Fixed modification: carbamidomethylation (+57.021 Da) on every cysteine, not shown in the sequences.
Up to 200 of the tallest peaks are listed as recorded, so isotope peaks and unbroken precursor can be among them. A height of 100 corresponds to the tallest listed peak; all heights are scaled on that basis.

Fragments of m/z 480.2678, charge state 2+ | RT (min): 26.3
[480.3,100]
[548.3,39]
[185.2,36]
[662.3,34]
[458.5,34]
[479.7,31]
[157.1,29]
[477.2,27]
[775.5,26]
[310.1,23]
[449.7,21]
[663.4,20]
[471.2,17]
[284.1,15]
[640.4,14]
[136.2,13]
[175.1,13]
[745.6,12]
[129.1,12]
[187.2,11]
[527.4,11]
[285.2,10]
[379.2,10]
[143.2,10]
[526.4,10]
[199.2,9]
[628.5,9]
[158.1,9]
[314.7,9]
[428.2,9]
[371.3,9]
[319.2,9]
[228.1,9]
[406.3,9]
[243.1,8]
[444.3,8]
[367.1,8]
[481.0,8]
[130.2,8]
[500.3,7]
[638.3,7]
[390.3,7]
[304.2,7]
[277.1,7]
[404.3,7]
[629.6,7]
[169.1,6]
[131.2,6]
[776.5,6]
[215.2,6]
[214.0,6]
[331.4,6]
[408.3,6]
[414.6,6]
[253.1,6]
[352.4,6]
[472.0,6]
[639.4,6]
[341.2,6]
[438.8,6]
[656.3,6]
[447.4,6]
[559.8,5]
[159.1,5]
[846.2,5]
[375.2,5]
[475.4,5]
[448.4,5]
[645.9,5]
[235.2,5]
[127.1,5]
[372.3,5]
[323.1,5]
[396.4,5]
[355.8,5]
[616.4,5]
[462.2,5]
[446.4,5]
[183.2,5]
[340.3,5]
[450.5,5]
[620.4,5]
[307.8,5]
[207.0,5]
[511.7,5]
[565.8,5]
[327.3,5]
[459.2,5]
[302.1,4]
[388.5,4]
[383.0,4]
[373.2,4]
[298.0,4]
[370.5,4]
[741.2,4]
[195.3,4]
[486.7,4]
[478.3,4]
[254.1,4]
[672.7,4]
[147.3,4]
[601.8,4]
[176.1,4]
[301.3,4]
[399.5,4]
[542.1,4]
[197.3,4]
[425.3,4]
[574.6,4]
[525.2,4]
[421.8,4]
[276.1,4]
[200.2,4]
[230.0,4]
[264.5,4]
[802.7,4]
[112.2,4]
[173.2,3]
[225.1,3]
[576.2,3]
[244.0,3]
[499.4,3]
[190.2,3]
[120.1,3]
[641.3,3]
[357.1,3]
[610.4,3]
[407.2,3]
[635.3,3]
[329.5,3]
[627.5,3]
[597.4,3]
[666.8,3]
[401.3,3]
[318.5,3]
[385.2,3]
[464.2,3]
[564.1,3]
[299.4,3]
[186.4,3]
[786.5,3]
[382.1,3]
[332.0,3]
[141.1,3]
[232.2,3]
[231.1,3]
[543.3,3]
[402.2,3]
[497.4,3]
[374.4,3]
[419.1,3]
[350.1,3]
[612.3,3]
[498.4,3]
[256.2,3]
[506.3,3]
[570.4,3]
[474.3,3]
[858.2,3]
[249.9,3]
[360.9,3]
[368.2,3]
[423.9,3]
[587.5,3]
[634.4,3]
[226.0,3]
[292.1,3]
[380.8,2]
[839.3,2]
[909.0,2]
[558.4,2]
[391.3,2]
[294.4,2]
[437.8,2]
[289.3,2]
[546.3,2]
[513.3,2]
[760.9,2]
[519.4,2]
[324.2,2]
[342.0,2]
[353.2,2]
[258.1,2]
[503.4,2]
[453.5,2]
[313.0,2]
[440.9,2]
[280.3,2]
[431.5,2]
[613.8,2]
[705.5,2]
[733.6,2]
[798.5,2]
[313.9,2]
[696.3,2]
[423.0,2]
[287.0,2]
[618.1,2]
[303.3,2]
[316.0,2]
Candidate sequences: {"LALNASASGR": "99%"}
Chemical formula: C39H70N14O14
Precursor mass error: +1.5 ppm
Share of listed intensity explained: 20%
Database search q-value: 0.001
Measured neutral mass: 958.521 Da
What each peak is: a2 or y1-H2O 157.1, y1 175.1, b2 185.2, y2 232.2, y3 319.2, y4 390.3, y4 13C 391.3, precursor-H2O 2+ 471.2, y5 477.2, y5 13C 478.3, y6 548.3, b6 570.4, y7 662.3, y8 775.5, y8 13C 776.5

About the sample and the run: Organism(s): Methylorubrum extorquens PA1. Conditions of this sample: strain: PA1; material: bacterial cells. The digestion used trypsin. Fragmentation was carried out by HCD, with Orbitrap Fusion as the instrument. Fragment masses are of low resolution, good to about 0.5 m/z.